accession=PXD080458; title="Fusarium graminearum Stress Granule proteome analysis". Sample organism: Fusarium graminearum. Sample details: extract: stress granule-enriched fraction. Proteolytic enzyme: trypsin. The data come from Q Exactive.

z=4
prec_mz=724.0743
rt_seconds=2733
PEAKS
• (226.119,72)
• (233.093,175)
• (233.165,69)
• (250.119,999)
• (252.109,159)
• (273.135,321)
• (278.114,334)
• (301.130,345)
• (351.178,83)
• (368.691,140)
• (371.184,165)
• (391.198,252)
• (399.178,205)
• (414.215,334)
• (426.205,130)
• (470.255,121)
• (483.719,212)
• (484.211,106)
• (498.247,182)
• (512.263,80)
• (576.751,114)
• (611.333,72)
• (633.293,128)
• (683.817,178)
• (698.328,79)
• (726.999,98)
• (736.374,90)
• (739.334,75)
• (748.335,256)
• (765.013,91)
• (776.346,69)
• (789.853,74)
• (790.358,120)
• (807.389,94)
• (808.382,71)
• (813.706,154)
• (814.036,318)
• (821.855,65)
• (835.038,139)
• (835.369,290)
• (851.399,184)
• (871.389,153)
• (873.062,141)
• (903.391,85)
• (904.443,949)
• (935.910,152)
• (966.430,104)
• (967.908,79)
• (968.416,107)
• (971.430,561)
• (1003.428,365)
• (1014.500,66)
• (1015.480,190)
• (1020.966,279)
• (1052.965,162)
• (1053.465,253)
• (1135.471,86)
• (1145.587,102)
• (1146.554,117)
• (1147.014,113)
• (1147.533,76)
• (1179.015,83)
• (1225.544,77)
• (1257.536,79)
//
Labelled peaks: y5 = 736.374 | y5++ = 368.691 | y6 = 851.399 | y6++ = 426.205 | y7 = 966.430 | y7++ = 483.719 | y9++ = 576.751 | y10++ = 633.293 | y11++ = 683.817 | y12++ = 748.335 | y13++ = 821.855 | y14++ = 903.391 | y15++ = 967.908 | y16++ = 1003.428 | y17++ = 1052.965 | y21+++ = 835.038 | b2 = 278.114 | b3 = 391.198 | y9-NH3 = 1135.471 | y12-H2O++ = 739.334 | y13-CH4SO++ = 789.853 | y14-CH4SO++ = 871.389 | y15-CH4SO++ = 935.910 | y16-CH4SO++ = 971.430 | y17-CH4SO++ = 1020.966 | a2 = 250.119 | internal-GGH = 252.109 | internal-GGHV = 351.178 | internal-FGGH = 399.178 | y13-CH4SO++ M+1 = 790.358 | y21+++ M+1 = 835.369 | y15++ M+1 = 968.416 | y17++ M+1 = 1053.465
Likeliest peptide: NYIFGGHVAEYM(+15.99)ETLADDDEERFR
ID confidence: 99%
PTMs: oxidation on M12
Monoisotopic mass: 2892.2661 Da
Precursor mass error: +0.7 ppm
Intensity explained: 57%
Backbone bonds with an ion: 14 of 23
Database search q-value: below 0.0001
Source protein: Large ribosomal subunit protein uL18 C-terminal eukaryotes domain-containing protein (FUG_LOCUS178998, A0A2H3GVD0)
Precursor neutral mass: 2892.268 Da
Likely interfering peptide: NWLQPPEEGFTK (2+, m/z 723.35): b2 = 301.130 | b3 = 414.215 | y7 = 807.389 | y8 = 904.443 | y10 = 1145.587